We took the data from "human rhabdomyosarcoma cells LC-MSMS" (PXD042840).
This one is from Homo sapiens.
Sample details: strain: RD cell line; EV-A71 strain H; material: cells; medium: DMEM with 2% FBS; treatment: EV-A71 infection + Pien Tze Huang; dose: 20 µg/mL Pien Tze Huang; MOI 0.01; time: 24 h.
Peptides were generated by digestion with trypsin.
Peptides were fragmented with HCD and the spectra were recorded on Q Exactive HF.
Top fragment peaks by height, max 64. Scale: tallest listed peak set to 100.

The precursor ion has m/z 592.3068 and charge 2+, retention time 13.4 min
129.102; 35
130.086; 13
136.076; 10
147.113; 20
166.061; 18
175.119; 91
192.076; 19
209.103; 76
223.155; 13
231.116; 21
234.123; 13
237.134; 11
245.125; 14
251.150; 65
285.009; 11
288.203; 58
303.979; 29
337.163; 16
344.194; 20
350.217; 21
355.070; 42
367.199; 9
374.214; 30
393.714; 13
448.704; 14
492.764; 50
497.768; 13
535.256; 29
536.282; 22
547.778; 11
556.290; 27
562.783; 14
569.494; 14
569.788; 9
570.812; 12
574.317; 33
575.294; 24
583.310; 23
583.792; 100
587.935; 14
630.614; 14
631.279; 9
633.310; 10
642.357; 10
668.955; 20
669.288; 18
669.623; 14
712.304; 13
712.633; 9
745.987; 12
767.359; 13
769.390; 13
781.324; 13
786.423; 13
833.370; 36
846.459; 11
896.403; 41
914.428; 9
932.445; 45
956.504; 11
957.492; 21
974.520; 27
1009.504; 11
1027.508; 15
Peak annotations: y1 (175.119); y2 (288.203); b7++ (448.704); precursor-NH3++ (583.792); b6 (767.359); b7 (896.403); y7 (914.428); y8 (1027.508)
Peptide matches:
* RLAHC(cam)EELR (near certain)
PTMs: carbamidomethylation on C5
Chemical formula: C48H82N18O15S
Calculated mass: 1182.5928 Da
Precursor mass error: +5.3 ppm
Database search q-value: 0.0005
Order not fixed by the main ion series: A3-E6